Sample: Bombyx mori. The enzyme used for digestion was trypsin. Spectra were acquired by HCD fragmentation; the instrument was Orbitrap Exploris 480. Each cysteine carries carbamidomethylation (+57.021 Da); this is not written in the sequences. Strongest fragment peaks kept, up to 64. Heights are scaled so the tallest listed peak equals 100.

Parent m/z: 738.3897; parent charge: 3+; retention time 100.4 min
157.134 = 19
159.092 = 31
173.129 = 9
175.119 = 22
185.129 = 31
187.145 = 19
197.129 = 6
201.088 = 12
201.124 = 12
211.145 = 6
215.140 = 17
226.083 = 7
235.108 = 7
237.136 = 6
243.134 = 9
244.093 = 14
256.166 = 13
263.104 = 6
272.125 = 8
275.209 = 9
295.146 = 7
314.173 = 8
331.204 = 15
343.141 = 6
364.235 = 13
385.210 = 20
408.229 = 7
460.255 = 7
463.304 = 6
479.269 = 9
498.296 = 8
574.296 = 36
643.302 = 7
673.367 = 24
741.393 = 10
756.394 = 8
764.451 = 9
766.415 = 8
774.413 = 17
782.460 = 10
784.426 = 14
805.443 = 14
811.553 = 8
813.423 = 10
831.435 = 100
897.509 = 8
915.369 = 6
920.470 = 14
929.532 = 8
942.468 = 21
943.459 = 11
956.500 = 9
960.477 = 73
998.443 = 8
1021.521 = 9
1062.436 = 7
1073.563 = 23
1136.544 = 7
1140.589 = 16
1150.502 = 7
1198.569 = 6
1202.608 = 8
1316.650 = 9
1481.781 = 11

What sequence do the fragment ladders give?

A precursor at m/z 738.3897 with charge 3+ means a neutral mass of 2212.147 Da.

y series, C-terminal end first, starting from the mass of water plus a proton (19.018):
y1 175.119: +156.101 = R
y 460.255: +285.136 = a gap consistent with E + R, or V + W
y 574.296: +114.041 = N
y 673.367: +99.071 = V
y 774.413: +101.046 = T
y 831.435: +57.022 = G
y 960.477: +129.042 = E
y 1073.563: +113.086 = L/I
y 1202.608: +129.045 = E
y 1316.650: +114.042 = N
Last y ion to whole peptide (MH+): 896.50 = an unread stretch

In the b series, reading runs from the N-terminus and begins at a proton (1.007):
b2 185.129: +184.122 = a gap consistent with A + L/I
b3 256.166: +71.037 = A
b4 385.210: +129.044 = E
b5 498.296: +113.086 = L/I
b 784.426: +286.130 = an unread stretch
b 897.509: +113.083 = L/I
b 1140.589: +243.080 = a gap consistent with D + Q, or E + N

These steps get as far as <gap 184.122>AEL<gap 286.130>LNELEGTVN<gap 285.136>R, leaving the gaps open. L is written for L/I.

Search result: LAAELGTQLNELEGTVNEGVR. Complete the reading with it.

184.122: LA, 184.121 by calculation
286.130: GTQ, 286.128 by calculation
285.136: EGV, 285.132 by calculation
Peptide mass: 2212.134 Da (calculated).

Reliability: 0.99
Fragment assignments:
- 157.134: a2
- 173.129: internal-TV-CO
- 175.119: y1
- 185.129: b2
- 201.088: internal-AE
- 201.124: internal-TV
- 215.140: internal-EL-CO
- 226.083: internal-NE-H2O
- 243.134: internal-EL
- 244.093: internal-NE
- 256.166: b3
- 272.125: internal-AAE
- 314.173: internal-AEL
- 385.210: b4
- 460.255: y4
- 498.296: b5
- 574.296: y5
- 673.367: y6
- 766.415: b8-H2O
- 774.413: y7
- 784.426: b8
- 813.423: y8-H2O
- 831.435: y8
- 897.509: b9
- 942.468: y9-H2O
- 943.459: y9-NH3
- 960.477: y9
- 1073.563: y10
- 1140.589: b11
- 1202.608: y11
- 1316.650: y12